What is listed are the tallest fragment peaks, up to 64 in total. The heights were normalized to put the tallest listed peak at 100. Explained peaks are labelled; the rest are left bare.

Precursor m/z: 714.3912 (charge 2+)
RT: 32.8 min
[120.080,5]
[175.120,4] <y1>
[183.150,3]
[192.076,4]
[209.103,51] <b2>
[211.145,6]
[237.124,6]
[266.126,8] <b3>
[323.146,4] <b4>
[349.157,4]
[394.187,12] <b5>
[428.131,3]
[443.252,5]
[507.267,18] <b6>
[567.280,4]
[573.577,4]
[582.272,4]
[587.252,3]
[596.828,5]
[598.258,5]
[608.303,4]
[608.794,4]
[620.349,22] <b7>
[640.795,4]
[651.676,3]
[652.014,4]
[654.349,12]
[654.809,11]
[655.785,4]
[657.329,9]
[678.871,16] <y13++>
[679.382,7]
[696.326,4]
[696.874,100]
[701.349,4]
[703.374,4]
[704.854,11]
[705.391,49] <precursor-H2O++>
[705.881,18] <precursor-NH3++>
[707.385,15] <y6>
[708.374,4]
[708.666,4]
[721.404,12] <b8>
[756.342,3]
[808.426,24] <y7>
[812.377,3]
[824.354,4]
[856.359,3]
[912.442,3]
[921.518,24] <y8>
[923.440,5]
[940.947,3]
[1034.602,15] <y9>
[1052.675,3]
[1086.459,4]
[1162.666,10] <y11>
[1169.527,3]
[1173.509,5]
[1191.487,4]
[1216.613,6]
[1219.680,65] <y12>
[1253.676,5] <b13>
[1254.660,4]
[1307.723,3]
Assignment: AHGGALLTGYQALR - 99%
Modified residues: none
Calculated monoisotopic mass: 1426.7681 Da
Precursor mass error: -0.2 ppm
Explained intensity: 54%
Bonds covered: 9 of 13
Residues the ladder does not order: G9-L13

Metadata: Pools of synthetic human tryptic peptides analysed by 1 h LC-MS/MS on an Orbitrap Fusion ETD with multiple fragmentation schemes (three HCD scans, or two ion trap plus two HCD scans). Experimental condition: run type: standard. Fragmentation method: HCD. These are synthetic peptides, not a digest.